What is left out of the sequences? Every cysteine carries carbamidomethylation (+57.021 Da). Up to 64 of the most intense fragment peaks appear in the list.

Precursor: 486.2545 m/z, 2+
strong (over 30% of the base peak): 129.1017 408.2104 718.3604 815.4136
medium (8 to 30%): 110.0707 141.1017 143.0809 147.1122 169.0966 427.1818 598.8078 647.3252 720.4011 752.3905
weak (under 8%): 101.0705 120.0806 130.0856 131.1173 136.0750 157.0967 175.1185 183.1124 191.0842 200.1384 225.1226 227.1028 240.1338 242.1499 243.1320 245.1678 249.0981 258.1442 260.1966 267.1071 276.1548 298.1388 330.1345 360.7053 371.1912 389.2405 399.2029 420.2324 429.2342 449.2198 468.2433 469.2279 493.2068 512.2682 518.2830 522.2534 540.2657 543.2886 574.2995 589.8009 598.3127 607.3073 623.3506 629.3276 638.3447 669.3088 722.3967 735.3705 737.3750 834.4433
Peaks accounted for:
ion	m/z
y1	147.1122
y2	276.1548
y3	389.2405
y4	518.2830
y5	647.3252
y6	718.3604
y7	815.4136
y7^2	408.2104
b2	157.0967
y1-17	130.0856
y2-18	258.1442
y7-18^2	399.2029
a2	129.1017
PA-28 internal	141.1017
PA internal	169.0966
EI-18 internal	225.1226
EI internal	243.1320
PAE internal	298.1388
PAEE internal	427.1818
PAEEI internal	540.2657
PAEEIE internal	669.3088
Ranked matches:
1. GVPAEEIEK, almost certain
Formula: C42H70N10O16; Calculated mass: 970.4971 Da; Precursor mass error: -2.8 ppm; Explained intensity: 68%; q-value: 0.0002; Protein match: Retinal-specific phospholipid-transporting ATPase ABCA4 (ABCA4, P78363); Protein positions: 2041-2049; Organism: Homo sapiens

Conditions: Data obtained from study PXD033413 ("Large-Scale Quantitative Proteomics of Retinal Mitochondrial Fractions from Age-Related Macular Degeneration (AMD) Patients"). Species sampled: Homo sapiens. Sample details: material: retinal pigment epithelium, organelle-enriched fraction; clinical group: early AMD (Minnesota Grading System stage 2). Digest: trypsin. The instrument in this experiment was Orbitrap Fusion Lumos.